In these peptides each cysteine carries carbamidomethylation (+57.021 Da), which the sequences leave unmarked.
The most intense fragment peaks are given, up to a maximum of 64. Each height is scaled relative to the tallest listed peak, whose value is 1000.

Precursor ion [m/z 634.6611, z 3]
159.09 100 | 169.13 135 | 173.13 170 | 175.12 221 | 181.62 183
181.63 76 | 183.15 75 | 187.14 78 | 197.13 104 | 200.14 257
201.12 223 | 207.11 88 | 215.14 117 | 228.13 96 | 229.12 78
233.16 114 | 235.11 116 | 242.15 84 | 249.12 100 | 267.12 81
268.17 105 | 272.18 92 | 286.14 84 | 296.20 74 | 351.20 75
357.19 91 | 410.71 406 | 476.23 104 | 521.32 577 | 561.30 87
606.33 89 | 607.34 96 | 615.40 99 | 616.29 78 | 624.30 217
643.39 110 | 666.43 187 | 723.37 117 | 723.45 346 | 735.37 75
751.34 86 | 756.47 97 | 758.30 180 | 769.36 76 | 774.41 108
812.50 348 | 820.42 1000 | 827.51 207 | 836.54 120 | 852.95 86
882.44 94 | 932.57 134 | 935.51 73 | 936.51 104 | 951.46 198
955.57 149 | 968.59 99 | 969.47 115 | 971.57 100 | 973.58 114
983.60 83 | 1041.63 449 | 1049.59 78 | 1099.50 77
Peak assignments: y8 at 820.42 | y8++ at 410.71 | b2 at 201.12 | y6 at 624.30 | b9-H2O at 951.46 | a2 at 173.13 | y7 at 723.37 | b9 at 969.47 | b9-H2O++ at 476.23 | b8 at 882.44 | b7 at 735.37 | y3 at 351.20
Rank 1: SIKDGFSFSIPVSADGFK, probability 0.90
Chemical formula: C88H132N20O27
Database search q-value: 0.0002
Measured neutral mass: 1900.961 Da
Residues whose order the peaks leave open: S1-I2, K3-S7, S13-D15, G16-K18

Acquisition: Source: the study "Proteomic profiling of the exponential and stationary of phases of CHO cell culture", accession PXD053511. Source organism: Cricetulus griseus. Sample conditions: strain: CHO-K1GS (non-antibody producing); material: cell pellet; medium: CD FortiCHO with 4 mM L-glutamine; treatment: cycloheximide before harvest; dose: 100 µg/ml for 5 min; time: 96 h (exponential phase). Proteolysis was carried out with trypsin. The fragmentation method was HCD, and the measurements were made on Orbitrap Eclipse.